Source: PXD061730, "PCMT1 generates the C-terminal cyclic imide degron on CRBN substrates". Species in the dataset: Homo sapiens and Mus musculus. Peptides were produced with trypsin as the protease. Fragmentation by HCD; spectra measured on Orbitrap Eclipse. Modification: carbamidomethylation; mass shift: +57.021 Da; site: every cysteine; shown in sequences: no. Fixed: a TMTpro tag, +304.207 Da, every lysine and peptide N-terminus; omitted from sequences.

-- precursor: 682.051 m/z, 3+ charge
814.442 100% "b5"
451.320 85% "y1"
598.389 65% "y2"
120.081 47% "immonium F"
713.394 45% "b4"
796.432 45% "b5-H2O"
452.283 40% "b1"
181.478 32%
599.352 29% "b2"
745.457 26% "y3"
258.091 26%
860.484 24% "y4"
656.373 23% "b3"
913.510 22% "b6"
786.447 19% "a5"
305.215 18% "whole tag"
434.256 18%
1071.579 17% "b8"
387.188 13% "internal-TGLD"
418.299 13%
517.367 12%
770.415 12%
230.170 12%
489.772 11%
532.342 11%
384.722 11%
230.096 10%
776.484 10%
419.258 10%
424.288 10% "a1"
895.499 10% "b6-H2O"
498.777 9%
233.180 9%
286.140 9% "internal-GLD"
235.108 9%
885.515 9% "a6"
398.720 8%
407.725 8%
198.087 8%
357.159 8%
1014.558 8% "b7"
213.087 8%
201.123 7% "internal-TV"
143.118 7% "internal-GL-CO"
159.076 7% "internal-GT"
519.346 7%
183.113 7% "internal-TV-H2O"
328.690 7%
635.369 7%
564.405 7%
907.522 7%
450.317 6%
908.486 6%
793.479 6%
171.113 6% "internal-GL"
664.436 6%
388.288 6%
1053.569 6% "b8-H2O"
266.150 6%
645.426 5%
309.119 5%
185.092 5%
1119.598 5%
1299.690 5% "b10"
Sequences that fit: {"FFGGTVTGLDFFK": "99%"}
Mods: only the fixed ones | Molecular formula: C87[13C]14H148N16[15N]4O24 | Calculated mass: 2043.1326 Da | Share of listed intensity explained: 67% | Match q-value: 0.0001 | Residues the ladder does not order: none